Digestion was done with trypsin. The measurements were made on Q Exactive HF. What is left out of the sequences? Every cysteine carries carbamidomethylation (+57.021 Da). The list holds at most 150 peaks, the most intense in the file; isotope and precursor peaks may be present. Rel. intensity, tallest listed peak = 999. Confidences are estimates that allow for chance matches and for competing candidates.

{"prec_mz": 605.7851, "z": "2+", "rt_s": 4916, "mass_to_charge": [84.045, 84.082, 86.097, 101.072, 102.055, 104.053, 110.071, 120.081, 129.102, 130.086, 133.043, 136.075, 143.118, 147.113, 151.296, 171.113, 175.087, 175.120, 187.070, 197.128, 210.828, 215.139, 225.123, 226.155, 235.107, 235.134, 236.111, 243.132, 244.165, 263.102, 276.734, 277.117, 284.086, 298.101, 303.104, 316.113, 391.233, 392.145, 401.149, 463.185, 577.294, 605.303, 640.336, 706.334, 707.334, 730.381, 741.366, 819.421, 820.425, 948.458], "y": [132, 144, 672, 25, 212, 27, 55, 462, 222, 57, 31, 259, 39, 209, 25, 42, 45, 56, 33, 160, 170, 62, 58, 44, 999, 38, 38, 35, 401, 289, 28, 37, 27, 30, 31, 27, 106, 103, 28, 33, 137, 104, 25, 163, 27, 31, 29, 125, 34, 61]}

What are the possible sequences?
DFEIEGEFPK [0.99]

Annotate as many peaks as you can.
y1 (147.113), y2 (244.165), y3 (391.233), y5 (577.294), y6 (706.334), y7 (819.421), y8 (948.458), b2 (263.102), b3 (392.145), y1-H2O (129.102), y1-NH3 (130.086), y2-H2O (226.155), a2 (235.107), int(EG) (187.070), int(EI-CO) (215.139), int(EI-H2O) (225.123), int(EI) (243.132), int(FE) (277.117), int(EGE-H2O) (298.101), int(EGE) (316.113), immonium E-H2O (84.045), immonium K-NH3 (84.082), immonium L/I (86.097), immonium E (102.055), immonium F (120.081), a2 isotope (236.111), y6 isotope (707.334), y7 isotope (820.425)

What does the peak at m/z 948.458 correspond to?
m/z 948.458 is labelled y8, which refers to the last 8 residues (EIEGEFPK), charge 1+.

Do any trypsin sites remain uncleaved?
None were missed.

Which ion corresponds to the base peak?
m/z 235.107: a2, the first 2 residues (DF), charge 1+, minus CO.